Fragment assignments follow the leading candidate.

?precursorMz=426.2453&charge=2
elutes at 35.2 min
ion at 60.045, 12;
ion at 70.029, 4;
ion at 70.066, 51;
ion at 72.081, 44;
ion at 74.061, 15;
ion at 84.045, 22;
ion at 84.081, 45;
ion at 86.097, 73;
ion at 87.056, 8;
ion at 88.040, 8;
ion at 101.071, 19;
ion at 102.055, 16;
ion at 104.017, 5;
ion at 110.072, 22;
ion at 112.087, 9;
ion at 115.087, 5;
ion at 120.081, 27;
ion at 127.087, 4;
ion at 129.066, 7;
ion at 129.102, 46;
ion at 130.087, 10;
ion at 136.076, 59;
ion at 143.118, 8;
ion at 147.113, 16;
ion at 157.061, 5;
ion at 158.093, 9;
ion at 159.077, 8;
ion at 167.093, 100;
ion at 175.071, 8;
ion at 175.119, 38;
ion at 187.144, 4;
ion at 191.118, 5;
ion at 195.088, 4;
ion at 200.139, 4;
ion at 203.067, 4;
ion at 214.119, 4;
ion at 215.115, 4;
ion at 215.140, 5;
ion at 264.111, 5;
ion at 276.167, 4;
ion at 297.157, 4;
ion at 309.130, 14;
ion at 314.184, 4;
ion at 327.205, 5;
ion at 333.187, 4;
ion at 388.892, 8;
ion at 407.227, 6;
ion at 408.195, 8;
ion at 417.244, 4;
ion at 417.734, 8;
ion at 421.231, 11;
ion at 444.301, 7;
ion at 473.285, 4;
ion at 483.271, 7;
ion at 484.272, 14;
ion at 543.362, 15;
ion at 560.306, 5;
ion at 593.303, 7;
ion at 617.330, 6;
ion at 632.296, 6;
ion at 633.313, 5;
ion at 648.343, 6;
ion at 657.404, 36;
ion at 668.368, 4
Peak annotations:
* 175.12 = y1
* 543.36 = y5
* 657.40 = y6
* 309.13 = b2
* 408.20 = b3
* 158.09 = y1-NH3
* 215.12 = y2-NH3
* 314.18 = y3-NH3
* 167.09 = a1
* 417.24 = parent-H2O++
* 417.73 = parent-NH3++
* 214.12 = NV internal
* 327.21 = NVI internal
* 72.08 = imm(V)
* 86.10 = imm(L/I)
* 87.06 = imm(N)
* 110.07 = imm(H)
* 112.09 = imm(R-NH3)
Best match: H(cam)NVIVGR
Conf.: 55%
Next best: (cam)-HNVIVGR (confidence 30%)
Source protein: Structural maintenance of chromosomes protein 3 (SMC3, Q9UQE7); Protein's organism: Homo sapiens; Measured neutral mass: 850.476 Da

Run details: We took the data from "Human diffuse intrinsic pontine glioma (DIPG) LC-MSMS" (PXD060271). Organism(s): Homo sapiens. The peptides result from digestion with trypsin. Acquisition details: instrument Q Exactive HF, fragmentation HCD.